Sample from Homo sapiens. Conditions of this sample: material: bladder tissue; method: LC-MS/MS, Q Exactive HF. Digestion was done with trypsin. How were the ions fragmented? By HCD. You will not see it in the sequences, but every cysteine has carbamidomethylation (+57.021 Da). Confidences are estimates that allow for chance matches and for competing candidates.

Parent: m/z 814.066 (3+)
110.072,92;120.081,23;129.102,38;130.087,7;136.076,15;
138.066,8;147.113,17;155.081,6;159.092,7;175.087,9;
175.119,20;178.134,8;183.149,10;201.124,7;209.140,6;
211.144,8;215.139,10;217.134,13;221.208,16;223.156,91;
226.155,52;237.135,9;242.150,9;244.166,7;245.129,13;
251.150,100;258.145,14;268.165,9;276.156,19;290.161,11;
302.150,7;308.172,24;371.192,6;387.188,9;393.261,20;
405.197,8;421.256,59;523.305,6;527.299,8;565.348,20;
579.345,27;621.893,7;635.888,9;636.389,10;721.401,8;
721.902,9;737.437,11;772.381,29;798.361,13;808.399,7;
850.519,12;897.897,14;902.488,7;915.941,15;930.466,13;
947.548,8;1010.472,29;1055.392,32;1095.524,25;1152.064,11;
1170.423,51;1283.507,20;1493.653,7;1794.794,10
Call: HLGIPKPFGPIIN(deam)GCCCLEEK - 99%
Elemental formula: C107H170N28O31S3 | Share of listed intensity explained: 76% | Bonds covered: 12 of 20 | Protein: Protein-arginine deiminase type-3 (PADI3, Q9ULW8) | Precursor neutral mass: 2439.176 Da | Order not fixed by the main ion series: P5-K6, P7-G9, P10-I11, G14-L18
Fragment assignments: 147.11 is y1; 276.16 is y2; 405.20 is y3; 1055.39 is y8; 1170.42 is y9; 1283.51 is y10; 1493.65 is y12; 1794.79 is y15; 897.90 is y15++; 1010.47 is y17++; 1095.52 is y19++; 1152.06 is y20++; 251.15 is b2; 308.17 is b3; 421.26 is b4; 947.55 is b9; 579.35 is b11++; 635.89 is b12++; 129.10 is y1-H2O; 130.09 is y1-NH3; 258.15 is y2-H2O; 387.19 is y3-H2O; 290.16 is b3-H2O; 223.16 is a2; 393.26 is a4; 155.08 is GP internal; 183.15 is IP-CO internal; 211.14 is IP internal; 217.13 is PF-CO internal; 226.16 is PK internal; 245.13 is PF internal; 268.17 is GIP internal; 302.15 is PFG internal; 527.30 is PKPFG internal; 110.07 is Imm-H; 120.08 is Imm-F; 636.39 is b12++ isotope